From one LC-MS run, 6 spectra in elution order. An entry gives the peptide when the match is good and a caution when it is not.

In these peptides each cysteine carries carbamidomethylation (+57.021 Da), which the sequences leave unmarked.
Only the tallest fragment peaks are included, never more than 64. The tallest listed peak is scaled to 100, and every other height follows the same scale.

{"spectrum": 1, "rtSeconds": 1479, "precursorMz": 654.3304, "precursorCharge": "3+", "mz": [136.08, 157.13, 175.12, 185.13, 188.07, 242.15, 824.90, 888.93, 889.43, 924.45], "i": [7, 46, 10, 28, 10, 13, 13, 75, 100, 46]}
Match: LAGAYWRGDQNNAQLQR, 90%
Theoretical neutral mass: 1959.9664 Da
Matched intensity: 97%
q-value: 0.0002
Organism: Caulobacter vibrioides
Labelled peaks: imm Y 136.08 | a2 157.13 | y1 175.12 | b2 185.13 | b3 242.15 | y13^2 824.90 | y15^2 888.93 | y15^2 isotope 889.43 | y16^2 924.45

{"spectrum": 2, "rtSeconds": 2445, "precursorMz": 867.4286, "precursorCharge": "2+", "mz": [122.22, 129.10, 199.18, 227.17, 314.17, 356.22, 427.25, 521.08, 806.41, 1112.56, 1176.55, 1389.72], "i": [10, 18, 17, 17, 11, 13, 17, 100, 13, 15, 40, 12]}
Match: ILEAMPDGTGVAM[Oxidation]IDGK, 90%
Theoretical neutral mass: 1732.8376 Da
Matched intensity: 52%
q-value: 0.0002
Organism: Caulobacter vibrioides
Labelled peaks: y1-18 129.10 | a2 199.18 | b2 227.17 | LEA internal 314.17 | b3 356.22 | b4 427.25 | y8 806.41 | y12 1176.55

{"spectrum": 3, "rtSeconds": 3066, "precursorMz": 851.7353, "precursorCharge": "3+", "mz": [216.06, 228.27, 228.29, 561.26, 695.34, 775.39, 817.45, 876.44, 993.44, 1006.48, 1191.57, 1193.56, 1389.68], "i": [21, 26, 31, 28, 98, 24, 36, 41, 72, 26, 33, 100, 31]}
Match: YKGLGEM[Oxidation]NPDQLWETTLDAEAR, 60%
Labelled peaks: y5 561.26 | y7 775.39 | y8 876.44 | b9 1006.48 | y10 1191.57

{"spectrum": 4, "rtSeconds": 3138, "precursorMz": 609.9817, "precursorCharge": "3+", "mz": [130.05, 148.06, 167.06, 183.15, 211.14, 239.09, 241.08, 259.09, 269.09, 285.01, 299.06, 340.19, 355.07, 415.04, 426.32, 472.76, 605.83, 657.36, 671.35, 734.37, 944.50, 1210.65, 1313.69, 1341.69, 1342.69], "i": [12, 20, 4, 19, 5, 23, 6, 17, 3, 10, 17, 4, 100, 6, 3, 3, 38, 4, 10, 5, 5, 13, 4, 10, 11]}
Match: LIDHRLELYGMPLEE, 60%
Labelled peaks: y1-18 130.05 | y1 148.06 | y2-18 259.09 | PLE internal 340.19 | b10^2 605.83 | b11^2 671.35 | b10 1210.65 | a11 1313.69 | b11 1341.69 | b11 isotope 1342.69

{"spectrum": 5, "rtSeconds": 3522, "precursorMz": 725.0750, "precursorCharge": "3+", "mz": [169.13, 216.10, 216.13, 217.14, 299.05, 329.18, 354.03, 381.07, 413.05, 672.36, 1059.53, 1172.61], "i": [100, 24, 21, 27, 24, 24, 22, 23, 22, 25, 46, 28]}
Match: SAGIKVETASDLVSKLNTAGVL, 60%
Labelled peaks: b3 216.10 | b4 329.18 | b11 1059.53 | b12 1172.61

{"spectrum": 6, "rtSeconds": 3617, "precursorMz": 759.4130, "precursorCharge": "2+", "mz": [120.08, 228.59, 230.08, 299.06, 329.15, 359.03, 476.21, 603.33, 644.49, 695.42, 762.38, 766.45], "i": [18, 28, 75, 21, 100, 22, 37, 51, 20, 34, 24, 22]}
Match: DNVFVLAGVPAIM[Oxidation]R, 90%
Theoretical neutral mass: 1516.8072 Da
Matched intensity: 70%
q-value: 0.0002
Organism: Caulobacter vibrioides
Labelled peaks: imm F 120.08 | b2 230.08 | b3 329.15 | b4 476.21 | y5 603.33 | y7-64 695.42

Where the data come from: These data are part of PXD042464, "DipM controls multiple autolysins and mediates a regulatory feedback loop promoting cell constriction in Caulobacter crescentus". Sample organism: Caulobacter vibrioides. Recorded for this sample: strain: NA1000 derivative; material: cells; extract: anti-FLAG co-immunoprecipitation after formaldehyde crosslinking. Protease for the digest: trypsin. The fragmentation method was HCD, and the measurements were made on Q Exactive Plus.